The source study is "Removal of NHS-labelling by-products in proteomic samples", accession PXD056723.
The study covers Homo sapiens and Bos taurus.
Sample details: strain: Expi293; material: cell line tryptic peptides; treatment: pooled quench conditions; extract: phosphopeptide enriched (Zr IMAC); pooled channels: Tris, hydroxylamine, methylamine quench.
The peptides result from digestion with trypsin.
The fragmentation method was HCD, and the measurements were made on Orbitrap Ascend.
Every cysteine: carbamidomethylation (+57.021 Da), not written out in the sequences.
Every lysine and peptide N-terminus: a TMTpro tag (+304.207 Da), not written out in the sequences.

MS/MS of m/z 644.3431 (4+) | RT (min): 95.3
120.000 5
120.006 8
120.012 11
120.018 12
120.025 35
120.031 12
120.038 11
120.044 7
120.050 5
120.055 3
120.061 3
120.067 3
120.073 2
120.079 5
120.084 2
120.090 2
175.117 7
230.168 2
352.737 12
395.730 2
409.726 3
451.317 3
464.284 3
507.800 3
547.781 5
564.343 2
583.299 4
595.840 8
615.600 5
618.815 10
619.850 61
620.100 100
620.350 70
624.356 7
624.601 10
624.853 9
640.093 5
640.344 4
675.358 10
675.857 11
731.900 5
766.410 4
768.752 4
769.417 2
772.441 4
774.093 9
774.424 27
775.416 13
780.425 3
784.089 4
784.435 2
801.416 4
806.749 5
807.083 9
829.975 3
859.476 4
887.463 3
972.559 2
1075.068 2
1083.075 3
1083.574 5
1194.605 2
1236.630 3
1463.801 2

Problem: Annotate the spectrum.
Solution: [(175.12, "y1+ +R"), (352.74, "y3++ +PK"), (409.73, "b4++"), (547.78, "b6++ +FE"), (583.30, "b7++ +A"), (1236.63, "b8+ +A"), (618.82, "b8++"), (675.36, "b9++ +L"), (731.90, "b10++ +L"), (775.42, "b11++ +S"), (464.28, "y6-H3PO4++"), (507.80, "y7-H3PO4++"), (564.34, "y8-H3PO4++"), (829.98, "y13-H3PO4++"), (801.42, "b4-NH3+"), (766.41, "b11-H2O++"), (619.85, "p-H3PO4++++"), (640.09, "p-NH3++++"), (120.08, "imm F"), (620.10, "p-H3PO4++++ 13C"), (620.35, "p-H3PO4++++ 13C2"), (640.34, "p-NH3++++ 13C"), (675.86, "b9++ 13C")]

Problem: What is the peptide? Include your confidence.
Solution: RPMEFEAALLSPGS[Phospho]PKR
Probability: 95%
Could also be: -